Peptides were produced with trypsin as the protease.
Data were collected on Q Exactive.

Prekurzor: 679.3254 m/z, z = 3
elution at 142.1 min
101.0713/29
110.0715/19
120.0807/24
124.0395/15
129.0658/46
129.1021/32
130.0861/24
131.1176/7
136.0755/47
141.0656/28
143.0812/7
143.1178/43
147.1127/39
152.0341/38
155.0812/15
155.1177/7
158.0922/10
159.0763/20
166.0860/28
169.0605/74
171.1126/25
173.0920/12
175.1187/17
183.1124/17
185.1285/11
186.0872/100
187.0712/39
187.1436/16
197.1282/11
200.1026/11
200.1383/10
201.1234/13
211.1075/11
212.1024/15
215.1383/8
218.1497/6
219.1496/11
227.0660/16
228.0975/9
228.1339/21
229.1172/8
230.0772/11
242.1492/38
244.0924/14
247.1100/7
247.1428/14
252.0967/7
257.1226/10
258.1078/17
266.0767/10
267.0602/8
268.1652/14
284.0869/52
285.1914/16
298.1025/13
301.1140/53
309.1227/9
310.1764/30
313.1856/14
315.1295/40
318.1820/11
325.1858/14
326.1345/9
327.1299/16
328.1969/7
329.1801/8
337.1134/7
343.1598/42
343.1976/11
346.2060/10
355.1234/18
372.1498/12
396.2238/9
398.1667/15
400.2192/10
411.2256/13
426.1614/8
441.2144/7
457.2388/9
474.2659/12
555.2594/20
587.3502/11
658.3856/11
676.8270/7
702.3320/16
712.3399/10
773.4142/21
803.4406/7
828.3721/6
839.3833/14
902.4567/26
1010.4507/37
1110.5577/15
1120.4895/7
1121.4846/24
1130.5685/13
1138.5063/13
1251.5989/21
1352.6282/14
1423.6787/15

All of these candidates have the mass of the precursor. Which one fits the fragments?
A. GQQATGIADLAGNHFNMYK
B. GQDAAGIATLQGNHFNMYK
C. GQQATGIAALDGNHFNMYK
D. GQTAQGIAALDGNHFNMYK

B
Number of matched b and y ions: 8 for A, 16 for B, 8 for C and 8 for D.

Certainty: firm
What each peak is: 101.0713 imm Q, 110.0715 imm H, 120.0807 imm F, 129.0658 int(AG), 129.1021 y1-H2O, 130.0861 y1-NH3, 136.0755 imm Y, 143.0812 int(AA), 143.1178 int(GI-CO), 147.1127 y1, 155.0812 int(AT-H2O), 158.0922 a2, 159.0763 int(DA-CO), 169.0605 b2-NH3, 171.1126 int(GI), 173.0920 int(AT), 185.1285 int(IA), 186.0872 b2, 187.0712 int(DA), 187.1436 int(TL-CO), 197.1282 int(TL-H2O), 200.1026 int(AAG), 215.1383 int(TL), 242.1492 int(LQ), 244.0924 int(QD), 258.1078 int(DAA), 284.0869 b3-NH3, 301.1140 b3, 310.1764 y2, 313.1856 int(AAGI), 315.1295 int(QDA), 325.1858 int(TLQ-H2O), 343.1598 y5-NH3(2+), 343.1976 int(TLQ), 355.1234 b4-NH3, 372.1498 b4, 400.2192 int(TLQG), 426.1614 b5-NH3, 441.2144 y3, 555.2594 y4, 676.8270 y11(2+), 702.3320 y5, 712.3399 y12(2+), 839.3833 y6, 1010.4507 y8, 1121.4846 y9-NH3, 1138.5063 y9, 1251.5989 y10, 1352.6282 y11, 1423.6787 y12